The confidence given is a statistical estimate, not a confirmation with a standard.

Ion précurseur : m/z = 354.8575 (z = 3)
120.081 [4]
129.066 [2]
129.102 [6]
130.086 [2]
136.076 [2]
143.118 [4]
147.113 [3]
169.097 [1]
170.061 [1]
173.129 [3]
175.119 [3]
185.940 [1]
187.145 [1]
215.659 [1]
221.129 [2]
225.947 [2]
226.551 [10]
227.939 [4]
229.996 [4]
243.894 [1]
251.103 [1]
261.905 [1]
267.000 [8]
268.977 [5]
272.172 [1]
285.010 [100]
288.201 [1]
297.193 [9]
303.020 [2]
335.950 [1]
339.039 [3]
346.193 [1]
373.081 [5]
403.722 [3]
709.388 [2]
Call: GAGAPADFTKK
Match confidence: very likely
Modified residues: none
Elemental formula: C47H75N13O15
Monoisotopic mass: 1061.5506 Da
Mass error: +0.1 ppm
Source protein: glutamate--tRNA ligase (FOMPIDRAFT_1025810, S8DS14)
Position in protein: 727-737
Residues the ladder does not order: G1-A2, G3-A4, A6-K10
Identified fragments:
- 120.081: immonium F
- 129.066: b2
- 129.102: y1-H2O
- 130.086: y1-NH3
- 147.113: y1
- 346.193: y6-H2O^2
- 403.722: y7^2
- 709.388: y6

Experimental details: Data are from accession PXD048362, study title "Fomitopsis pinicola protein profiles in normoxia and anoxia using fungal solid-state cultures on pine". The analysed material came from Fomitopsis pinicola. The peptides come from proteins digested with trypsin. Source instrument: Orbitrap Exploris 480.